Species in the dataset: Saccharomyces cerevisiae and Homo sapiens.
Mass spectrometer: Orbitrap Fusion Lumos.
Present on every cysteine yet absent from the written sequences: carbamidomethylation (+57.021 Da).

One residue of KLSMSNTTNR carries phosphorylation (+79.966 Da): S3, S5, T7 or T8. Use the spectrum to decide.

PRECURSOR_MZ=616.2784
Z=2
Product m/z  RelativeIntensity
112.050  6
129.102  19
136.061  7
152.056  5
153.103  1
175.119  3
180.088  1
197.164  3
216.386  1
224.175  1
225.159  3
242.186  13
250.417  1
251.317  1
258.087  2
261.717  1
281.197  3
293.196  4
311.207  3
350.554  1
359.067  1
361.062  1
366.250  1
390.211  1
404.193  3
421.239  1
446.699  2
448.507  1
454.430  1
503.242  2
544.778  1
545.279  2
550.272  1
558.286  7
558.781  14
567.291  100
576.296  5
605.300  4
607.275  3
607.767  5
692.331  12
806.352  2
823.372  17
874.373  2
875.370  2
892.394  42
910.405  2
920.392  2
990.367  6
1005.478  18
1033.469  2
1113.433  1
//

Result: site S3, KLS[Phospho]MSNTTNR. S3 accounts for y6 at 692.331 and y7 at 823.372, which S5 cannot do. The modification must be on S3, not on T7, to fit y5 at 605.300, y6 at 692.331 and y7 at 823.372. What is seen for y5 at 605.300, y6 at 692.331 and y7 at 823.372 fits S3 and does not fit T8.

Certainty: very strong
Peak identities: 175.119 = y1, 224.175 = b2-H2O, 225.159 = b2-NH3, 242.186 = b2, 311.207 = b3-H3PO4, 390.211 = y3, 446.699 = y8-H3PO4++, 503.242 = y9-H3PO4++, 567.291 = precursor-H3PO4++, 605.300 = y5, 607.275 = precursor-H2O++, 607.767 = precursor-NH3++, 692.331 = y6, 806.352 = y7-NH3, 823.372 = y7, 892.394 = y8-H3PO4, 990.367 = y8, 1005.478 = y9-H3PO4